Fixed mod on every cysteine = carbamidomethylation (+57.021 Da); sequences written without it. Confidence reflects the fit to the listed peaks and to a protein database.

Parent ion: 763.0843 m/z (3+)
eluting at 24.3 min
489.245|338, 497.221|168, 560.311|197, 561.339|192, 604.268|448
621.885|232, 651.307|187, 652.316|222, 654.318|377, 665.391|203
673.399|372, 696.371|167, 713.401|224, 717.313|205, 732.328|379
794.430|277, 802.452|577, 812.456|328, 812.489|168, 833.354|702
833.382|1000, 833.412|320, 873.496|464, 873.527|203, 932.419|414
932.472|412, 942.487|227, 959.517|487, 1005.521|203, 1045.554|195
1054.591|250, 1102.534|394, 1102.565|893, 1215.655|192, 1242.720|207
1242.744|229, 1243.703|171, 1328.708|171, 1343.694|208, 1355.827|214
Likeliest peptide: VVTENGIVFLLGLVTQDEANR, 0.90
Modifications: none
Chemical formula: C101H167N27O33
Share of listed intensity explained: 37%
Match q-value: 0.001
Observed mass: 2286.231 Da
Fragment ions: y4 489.245 | y5 +D 604.268 | y6 +Q 732.328 | y7 +T 833.382 | y10 +GLV 1102.534 | y11 +L 1215.655 | y12 +L 1328.708 | b8 812.456 | b9 +F 959.517 | b12 +LLG 1242.720 | b8-H2O 794.430 | b9-NH3 942.487 | b10-H2O 1054.591

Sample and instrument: The sample was sourced from Pseudomonas syringae. For digestion, trypsin was used. Measurements were performed with TripleTOF 5600 as the instrument.